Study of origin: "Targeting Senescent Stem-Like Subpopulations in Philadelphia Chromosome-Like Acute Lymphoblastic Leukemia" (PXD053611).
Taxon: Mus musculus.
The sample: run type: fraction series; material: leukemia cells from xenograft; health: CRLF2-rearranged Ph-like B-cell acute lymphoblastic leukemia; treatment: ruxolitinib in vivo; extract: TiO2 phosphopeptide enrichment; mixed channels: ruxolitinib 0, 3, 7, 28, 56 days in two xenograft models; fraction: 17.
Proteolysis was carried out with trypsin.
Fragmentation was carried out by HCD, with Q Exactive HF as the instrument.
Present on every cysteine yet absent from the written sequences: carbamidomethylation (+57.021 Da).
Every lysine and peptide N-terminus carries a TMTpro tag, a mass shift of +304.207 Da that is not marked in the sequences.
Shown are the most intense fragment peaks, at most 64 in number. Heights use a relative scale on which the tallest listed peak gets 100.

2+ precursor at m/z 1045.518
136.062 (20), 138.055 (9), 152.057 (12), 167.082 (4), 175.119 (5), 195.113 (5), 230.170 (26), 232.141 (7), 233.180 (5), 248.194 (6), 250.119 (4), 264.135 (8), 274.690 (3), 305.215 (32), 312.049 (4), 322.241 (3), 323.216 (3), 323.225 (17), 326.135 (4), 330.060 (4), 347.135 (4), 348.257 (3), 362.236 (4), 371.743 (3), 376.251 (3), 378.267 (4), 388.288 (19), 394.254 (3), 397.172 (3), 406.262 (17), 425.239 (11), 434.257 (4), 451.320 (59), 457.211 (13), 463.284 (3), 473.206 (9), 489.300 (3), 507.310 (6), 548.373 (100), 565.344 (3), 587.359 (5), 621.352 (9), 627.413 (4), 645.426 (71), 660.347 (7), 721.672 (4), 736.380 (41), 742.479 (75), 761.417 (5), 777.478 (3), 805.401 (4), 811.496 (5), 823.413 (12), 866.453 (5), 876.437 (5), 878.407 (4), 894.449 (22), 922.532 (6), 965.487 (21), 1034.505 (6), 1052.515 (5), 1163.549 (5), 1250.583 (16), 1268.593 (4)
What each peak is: y1+ = 451.320, y2+ = 548.373, y3+ = 645.426, y4+ = 742.479, b1+ = 406.262, b2+ = 507.310, b3+ = 621.352, b4+ = 736.380, b5+ = 823.413, b6+ = 894.449, b7+ = 965.487, b8+ = 1052.515, y3-H2O+ = 627.413, y5-H3PO4+ = 811.496, b2-H2O+ = 489.300, b5-H2O+ = 805.401, b6-H2O+ = 876.437, b8-H2O+ = 1034.505, b9-H2O+ = 1163.549, b10-H3PO4+ = 1250.583, a1+ = 378.267, a6+ = 866.453, PP internal = 195.113, tag ion = 305.215
Putative IDs: {"TTNDSAASES(+79.97)PPPK": "almost certain, 98%"}
Mods: phosphorylation on S10; Monoisotopic mass: 2089.0226 Da; Protein: DNA (cytosine-5)-methyltransferase 3B (Dnmt3b, O88509); Residues: 390-403